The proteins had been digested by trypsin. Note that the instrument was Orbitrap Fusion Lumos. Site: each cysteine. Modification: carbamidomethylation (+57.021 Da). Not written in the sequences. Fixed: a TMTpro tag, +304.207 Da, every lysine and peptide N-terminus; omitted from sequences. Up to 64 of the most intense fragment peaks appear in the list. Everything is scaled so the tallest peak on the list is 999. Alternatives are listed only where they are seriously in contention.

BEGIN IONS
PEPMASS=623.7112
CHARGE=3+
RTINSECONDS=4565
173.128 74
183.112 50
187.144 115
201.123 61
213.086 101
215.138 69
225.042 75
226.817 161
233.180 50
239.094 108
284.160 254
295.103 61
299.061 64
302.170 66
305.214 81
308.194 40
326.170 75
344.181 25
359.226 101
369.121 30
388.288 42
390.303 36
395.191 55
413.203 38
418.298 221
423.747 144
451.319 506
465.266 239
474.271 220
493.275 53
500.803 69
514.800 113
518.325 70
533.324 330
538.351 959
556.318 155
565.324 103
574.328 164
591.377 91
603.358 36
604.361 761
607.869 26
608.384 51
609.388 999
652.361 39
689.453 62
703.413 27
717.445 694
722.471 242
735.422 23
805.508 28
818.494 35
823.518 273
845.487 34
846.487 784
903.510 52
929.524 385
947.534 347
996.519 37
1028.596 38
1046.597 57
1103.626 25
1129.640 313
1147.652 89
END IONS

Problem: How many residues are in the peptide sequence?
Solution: Length: 12 residues.

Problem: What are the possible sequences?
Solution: IN(deam)ALETVTIASK
Match probability: 0.99

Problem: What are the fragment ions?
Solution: TV-CO internal (173.13) | TV-H2O internal (183.11) | TI-CO internal (187.14) | TV internal (201.12) | TI internal (215.14) | TVT-H2O internal (284.16) | TVT internal (302.17) | cleaved tag (305.21) | LET-H2O internal (326.17) | LET internal (344.18) | a1 (390.30) | b1 (418.30) | y1 (451.32) | b2 (533.32) | y2 (538.35) | y3-H2O (591.38) | b3 (604.36) | y3 (609.39) | a4 (689.45) | b4 (717.45) | y4 (722.47) | y5-H2O (805.51) | a5 (818.49) | y5 (823.52) | b5 (846.49) | b6-H2O (929.52) | b6 (947.53) | b7-H2O (1028.60) | b7 (1046.60) | b8-H2O (1129.64) | b8 (1147.65)

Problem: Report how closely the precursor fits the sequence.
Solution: Referenced to the computed m/z of 623.7111, the error is +0.1 ppm.